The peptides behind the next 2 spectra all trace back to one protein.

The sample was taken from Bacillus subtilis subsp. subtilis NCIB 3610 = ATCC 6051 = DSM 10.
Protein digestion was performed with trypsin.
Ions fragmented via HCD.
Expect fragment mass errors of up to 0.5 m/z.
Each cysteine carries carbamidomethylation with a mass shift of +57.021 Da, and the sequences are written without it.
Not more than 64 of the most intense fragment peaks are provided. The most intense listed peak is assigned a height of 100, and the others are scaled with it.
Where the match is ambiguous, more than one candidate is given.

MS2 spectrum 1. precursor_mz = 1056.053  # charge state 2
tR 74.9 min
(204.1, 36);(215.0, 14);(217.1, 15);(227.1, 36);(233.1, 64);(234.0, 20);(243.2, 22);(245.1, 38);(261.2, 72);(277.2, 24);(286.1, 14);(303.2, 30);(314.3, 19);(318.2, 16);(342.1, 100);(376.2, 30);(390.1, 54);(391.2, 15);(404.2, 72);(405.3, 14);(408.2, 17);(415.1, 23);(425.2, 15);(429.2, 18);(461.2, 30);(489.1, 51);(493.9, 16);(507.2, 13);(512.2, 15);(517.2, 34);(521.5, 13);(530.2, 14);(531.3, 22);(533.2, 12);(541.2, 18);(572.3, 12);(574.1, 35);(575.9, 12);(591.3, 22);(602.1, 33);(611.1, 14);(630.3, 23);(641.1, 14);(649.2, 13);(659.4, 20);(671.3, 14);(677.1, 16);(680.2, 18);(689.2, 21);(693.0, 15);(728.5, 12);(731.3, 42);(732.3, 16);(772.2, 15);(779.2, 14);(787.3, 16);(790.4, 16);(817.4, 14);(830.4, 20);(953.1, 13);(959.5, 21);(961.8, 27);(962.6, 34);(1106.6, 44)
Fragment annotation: {"y2": 204.1, "b3": 286.1, "y3": 303.2, "y4": 404.2, "y4 iso1": 405.3, "b4": 415.1, "b5-H2O": 512.2, "y5": 517.2, "b5": 530.2, "y6": 630.3, "a6": 649.2, "b6": 677.1, "y7": 731.3, "y7 iso1": 732.3, "b7": 790.4, "y8": 830.4, "y9": 959.5, "y10": 1106.6}
Shortlist:
1. TSPEDFLSQFEVTLLTVGK (confidence 0.99)

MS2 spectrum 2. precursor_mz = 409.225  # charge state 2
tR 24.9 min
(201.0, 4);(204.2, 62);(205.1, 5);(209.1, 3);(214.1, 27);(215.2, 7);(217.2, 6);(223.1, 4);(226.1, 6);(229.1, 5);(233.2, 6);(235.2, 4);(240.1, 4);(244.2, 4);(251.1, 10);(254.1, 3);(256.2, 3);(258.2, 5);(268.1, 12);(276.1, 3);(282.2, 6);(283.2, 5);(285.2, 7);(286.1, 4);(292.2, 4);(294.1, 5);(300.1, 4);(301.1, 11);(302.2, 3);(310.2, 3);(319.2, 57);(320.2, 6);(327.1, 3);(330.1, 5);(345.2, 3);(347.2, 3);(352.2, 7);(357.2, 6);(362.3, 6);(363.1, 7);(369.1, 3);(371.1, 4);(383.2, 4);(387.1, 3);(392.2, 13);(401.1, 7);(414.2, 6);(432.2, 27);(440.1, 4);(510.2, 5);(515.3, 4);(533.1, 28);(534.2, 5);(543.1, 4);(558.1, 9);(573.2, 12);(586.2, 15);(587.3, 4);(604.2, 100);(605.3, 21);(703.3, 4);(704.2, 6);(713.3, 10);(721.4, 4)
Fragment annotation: {"y2": 204.2, "b2": 214.1, "b3-NH3": 268.1, "b3": 285.2, "y3-H2O": 301.1, "y3": 319.2, "y4-H2O": 414.2, "y4": 432.2, "y5-H2O": 515.3, "y5": 533.1, "y5 iso1": 534.2, "y6": 604.2, "y6 iso1": 605.3, "y7": 703.3}
Shortlist:
1. NVATIDGK (confidence 0.99)

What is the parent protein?
Major biofilm matrix component (tasA, P54507).

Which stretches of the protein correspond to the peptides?
TSPEDFLSQFEVTLLTVGK (100-118), NVATIDGK (169-176).

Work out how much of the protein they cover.
Covered: 27 of 261 residues = 10%.